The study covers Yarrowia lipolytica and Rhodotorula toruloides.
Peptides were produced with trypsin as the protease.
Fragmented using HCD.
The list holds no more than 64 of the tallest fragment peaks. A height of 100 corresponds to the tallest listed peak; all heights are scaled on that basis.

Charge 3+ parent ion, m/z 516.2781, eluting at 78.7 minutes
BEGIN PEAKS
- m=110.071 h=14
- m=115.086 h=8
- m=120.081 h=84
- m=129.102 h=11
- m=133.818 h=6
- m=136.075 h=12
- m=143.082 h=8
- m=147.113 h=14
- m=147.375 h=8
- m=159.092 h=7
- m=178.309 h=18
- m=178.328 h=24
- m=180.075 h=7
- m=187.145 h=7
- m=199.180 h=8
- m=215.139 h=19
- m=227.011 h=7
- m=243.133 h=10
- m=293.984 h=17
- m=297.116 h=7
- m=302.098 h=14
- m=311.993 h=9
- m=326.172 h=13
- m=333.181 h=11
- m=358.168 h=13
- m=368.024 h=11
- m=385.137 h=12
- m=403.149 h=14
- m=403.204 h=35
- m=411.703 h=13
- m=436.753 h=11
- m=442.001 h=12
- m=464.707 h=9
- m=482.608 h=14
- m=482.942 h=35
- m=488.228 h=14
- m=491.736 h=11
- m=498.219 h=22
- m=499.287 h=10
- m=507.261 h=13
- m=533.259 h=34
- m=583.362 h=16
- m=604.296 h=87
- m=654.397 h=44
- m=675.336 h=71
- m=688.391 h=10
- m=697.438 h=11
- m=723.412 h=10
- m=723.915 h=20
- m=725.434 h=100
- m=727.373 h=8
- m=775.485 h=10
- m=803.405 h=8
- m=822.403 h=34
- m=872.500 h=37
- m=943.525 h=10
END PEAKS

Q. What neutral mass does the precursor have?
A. 1545.812 Da, the result of (m/z minus 1.00728) times 3.

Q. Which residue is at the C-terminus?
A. K (lysine).

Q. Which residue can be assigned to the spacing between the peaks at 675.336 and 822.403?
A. Delta = 147.067; match: phenylalanine (F) (residue mass 147.068).

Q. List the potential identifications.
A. ARELLAAFAAAEADK - 0.99

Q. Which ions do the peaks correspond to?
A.
| m/z | ion |
|---|---|
| 115.086 | int(AA-CO) |
| 120.081 | imm(F) |
| 129.102 | y1-H2O |
| 143.082 | int(AA) |
| 147.113 | y1 |
| 215.139 | int(EL-CO) |
| 243.133 | int(EL) |
| 333.181 | y3 |
| 411.703 | y8²⁺ |
| 436.753 | b8²⁺ |
| 533.259 | y5 |
| 583.362 | b5 |
| 604.296 | y6 |
| 654.397 | b6 |
| 675.336 | y7 |
| 697.438 | a7 |
| 725.434 | b7 |
| 822.403 | y8 |
| 872.500 | b8 |
| 943.525 | b9 |

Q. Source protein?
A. DUF7707 domain-containing protein (Rt10032_c10g4276, A0A511KIQ9, Rhodotorula toruloides), residues 238 to 252 (other genes whose proteins hold it: 3).

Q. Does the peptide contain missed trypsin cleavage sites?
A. Missed sites: 1, after R2.

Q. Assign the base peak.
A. m/z 725.434: b7, the first 7 residues (ARELLAA), charge 1+.